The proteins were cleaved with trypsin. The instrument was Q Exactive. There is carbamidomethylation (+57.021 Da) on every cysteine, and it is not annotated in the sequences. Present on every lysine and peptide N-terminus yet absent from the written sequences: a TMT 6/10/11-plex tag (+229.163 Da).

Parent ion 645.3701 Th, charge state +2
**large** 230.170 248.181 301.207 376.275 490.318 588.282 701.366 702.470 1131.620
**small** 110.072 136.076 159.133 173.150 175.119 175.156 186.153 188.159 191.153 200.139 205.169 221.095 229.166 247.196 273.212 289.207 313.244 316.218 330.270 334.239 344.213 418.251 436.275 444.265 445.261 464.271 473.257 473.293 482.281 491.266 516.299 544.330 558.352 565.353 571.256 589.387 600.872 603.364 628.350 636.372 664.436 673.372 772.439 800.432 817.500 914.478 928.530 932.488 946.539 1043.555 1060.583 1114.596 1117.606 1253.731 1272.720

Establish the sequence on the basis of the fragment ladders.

The uncharged mass of the precursor at m/z 645.3701 (2+) is 1288.726 Da.

y series (read from the C-terminus; start 19.018, water plus a proton):
y1 376.275: +357.257 = K(+229.16)
y2 490.318: +114.043 = N
y3 589.387: +99.069 = V
y4 702.470: +113.083 = L/I
y5 817.500: +115.030 = D
y6 946.539: +129.039 = E
Subtract the last y ion from the whole peptide (MH+): 343.19 = N with the terminal +229.16

b ions: N-terminus first, starting mass one proton (1.007):
b1 344.213: +343.206 = N with the terminal +229.16
b2 473.257: +129.044 = E
b3 588.282: +115.025 = D
b4 701.366: +113.084 = L/I
b5 800.432: +99.066 = V
b6 914.478: +114.046 = N
MH+ minus water minus the last b ion: 357.24 = K(+229.16)

The matched sequence, NEDIVNK, has a theoretical mass of 1288.739 Da. The steps do not tell L from I, so the letters chosen there are not shown by the ladders.

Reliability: high
Ion assignments: intact tag (230.170), a1+ (316.218), b1+ (344.213), y1+ (376.275), a2+ (445.261), b2+ (473.257), y2-NH3+ (473.293), y2+ (490.318), b3-NH3+ (571.256), b3+ (588.282), y3+ (589.387), p-H2O++ (636.372), a4+ (673.372), b4+ (701.366), y4+ (702.470), a5+ (772.439), b5+ (800.432), y5+ (817.500), b6+ (914.478), y6-H2O+ (928.530), y6+ (946.539)